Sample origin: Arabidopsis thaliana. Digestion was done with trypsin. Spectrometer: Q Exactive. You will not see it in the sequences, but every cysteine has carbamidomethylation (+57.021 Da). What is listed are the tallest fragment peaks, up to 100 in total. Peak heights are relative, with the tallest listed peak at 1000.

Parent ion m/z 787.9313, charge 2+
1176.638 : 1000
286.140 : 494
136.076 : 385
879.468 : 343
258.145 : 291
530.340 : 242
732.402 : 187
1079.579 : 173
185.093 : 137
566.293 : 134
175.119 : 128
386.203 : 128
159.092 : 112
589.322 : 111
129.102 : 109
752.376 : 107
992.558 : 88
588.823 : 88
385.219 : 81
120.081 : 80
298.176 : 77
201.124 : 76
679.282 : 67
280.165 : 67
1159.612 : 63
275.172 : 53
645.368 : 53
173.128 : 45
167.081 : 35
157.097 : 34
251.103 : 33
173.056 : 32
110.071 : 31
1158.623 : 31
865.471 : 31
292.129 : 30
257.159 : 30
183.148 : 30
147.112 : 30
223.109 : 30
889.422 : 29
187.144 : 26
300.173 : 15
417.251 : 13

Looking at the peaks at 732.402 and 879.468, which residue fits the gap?
The distance between the peaks is 147.066, which fits the residue mass of phenylalanine (F), 147.068.

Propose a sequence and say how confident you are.
1. DGLLPSIFSDINKR (confident)

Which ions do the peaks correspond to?
120.081,imm(F)
157.097,internal PS-CO
167.081,internal PS-H2O
173.056,b2
173.128,internal SI-CO
175.119,y1
185.093,internal PS
201.124,internal SI
258.145,a3
280.165,internal LPS-H2O
286.140,b3
298.176,internal LPS
530.340,y4
588.823,y10++
589.322,y10++ M+1
645.368,y5
732.402,y6
879.468,y7
992.558,y8
1079.579,y9
1159.612,y10-NH3
1176.638,y10

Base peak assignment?
The identity of the m/z 1176.638 peak is y10: the last 10 residues (PSIFSDINKR), charge 1+.